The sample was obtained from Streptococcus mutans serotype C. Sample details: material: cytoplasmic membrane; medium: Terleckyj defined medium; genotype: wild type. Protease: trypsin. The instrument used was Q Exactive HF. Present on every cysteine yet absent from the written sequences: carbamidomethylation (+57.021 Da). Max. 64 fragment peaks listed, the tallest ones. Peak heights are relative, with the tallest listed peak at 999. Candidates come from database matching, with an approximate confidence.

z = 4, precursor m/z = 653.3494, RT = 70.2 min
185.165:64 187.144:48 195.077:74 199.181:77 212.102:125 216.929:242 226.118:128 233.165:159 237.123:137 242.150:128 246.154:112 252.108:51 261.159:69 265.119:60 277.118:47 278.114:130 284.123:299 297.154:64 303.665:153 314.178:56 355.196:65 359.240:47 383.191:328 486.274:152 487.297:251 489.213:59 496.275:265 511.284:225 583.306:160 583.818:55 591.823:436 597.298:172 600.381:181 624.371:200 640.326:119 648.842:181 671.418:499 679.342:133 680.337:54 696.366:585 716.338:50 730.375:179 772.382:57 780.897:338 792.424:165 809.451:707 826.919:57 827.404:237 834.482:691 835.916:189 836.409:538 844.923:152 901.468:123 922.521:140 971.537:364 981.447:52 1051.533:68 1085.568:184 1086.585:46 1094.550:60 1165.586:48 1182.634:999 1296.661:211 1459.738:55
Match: ANKPGEVLIQTYNPNHYAIQLAR (prob. 99%)
Molecular formula: C117H184N34O34 | Monoisotopic mass: 2609.3714 Da | Explained intensity: 77% | Bond coverage: 16 of 22 | From protein: Replication restart protein PriA (priA, A0AAX1JZV9) | Stretches of unproven order: A1-K3, P4-E6, P14-N15, A22-R23
Labelled peaks: y2 = 246.154; y3 = 359.240; y4 = 487.297; y5 = 600.381; y6 = 671.418; y7 = 834.482; y8 = 971.537; y8^2+ = 486.274; y10 = 1182.634; y10^2+ = 591.823; y11^2+ = 648.842; y12 = 1459.738; y12^2+ = 730.375; y13^2+ = 780.897; y14^2+ = 844.923; y15^2+ = 901.468; b3 = 314.178; b6 = 597.298; b7 = 696.366; b8 = 809.451; y10-NH3^2+ = 583.306; y11-NH3^2+ = 640.326; y13-NH3^2+ = 772.382; y14-H2O^2+ = 835.916; y14-NH3^2+ = 836.409; b3-NH3 = 297.154; b5-NH3^2+ = 226.118; b7-NH3 = 679.342; b8-NH3 = 792.424; NP internal = 212.102; TY-CO internal = 237.123; IQ internal = 242.150; NH internal = 252.108; TY internal = 265.119; YN internal = 278.114; PGE internal = 284.123; PGEV internal = 383.191; PGEVL internal = 496.275